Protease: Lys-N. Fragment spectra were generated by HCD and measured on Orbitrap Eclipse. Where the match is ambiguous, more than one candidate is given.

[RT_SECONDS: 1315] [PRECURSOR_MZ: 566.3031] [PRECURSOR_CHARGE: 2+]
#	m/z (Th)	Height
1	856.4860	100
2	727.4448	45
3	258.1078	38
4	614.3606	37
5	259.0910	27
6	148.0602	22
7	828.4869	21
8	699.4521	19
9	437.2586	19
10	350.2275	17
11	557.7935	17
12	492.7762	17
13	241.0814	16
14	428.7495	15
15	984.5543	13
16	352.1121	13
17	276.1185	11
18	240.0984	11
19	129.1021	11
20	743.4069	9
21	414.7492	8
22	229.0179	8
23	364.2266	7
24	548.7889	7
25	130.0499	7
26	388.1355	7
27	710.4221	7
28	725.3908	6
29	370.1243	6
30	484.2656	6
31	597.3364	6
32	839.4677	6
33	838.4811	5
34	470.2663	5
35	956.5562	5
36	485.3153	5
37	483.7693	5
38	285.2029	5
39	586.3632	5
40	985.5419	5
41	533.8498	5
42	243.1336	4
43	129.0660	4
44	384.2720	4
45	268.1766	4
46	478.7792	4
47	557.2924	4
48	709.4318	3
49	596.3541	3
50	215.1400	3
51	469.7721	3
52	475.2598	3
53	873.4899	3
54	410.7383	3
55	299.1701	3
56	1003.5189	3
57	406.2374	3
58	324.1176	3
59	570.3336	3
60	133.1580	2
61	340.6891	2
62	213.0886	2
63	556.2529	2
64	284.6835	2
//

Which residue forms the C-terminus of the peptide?
E (glutamate).

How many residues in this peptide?
The peptide has 9 residues.

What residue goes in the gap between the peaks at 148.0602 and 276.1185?
The gap is 128.0583, which matches glutamine (Q), residue mass 128.0586.

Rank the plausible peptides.
KRVTELEQE
Est. probability: 99%

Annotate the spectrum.
y(1)-H2O 130.0499, y(1) 148.0602, internal EL-CO 215.1400, internal EL 243.1336, y(2)-H2O 258.1078, y(2)-NH3 259.0910, b(2)-NH3 268.1766, y(2) 276.1185, b(2) 285.2029, b(5)-NH3^2 299.1701, b(6)^2 364.2266, b(3) 384.2720, y(3)-NH3 388.1355, b(7)^2 428.7495, b(8)-H2O^2 483.7693, b(8)-NH3^2 484.2656, b(4) 485.3153, b(8)^2 492.7762, parent-H2O^2 557.2924, parent-NH3^2 557.7935, a(5) 586.3632, b(5)-H2O 596.3541, b(5)-NH3 597.3364, b(5) 614.3606, a(6) 699.4521, b(6)-H2O 709.4318, b(6)-NH3 710.4221, b(6) 727.4448, a(7) 828.4869, b(7)-H2O 838.4811, b(7)-NH3 839.4677, b(7) 856.4860, a(8) 956.5562, b(8) 984.5543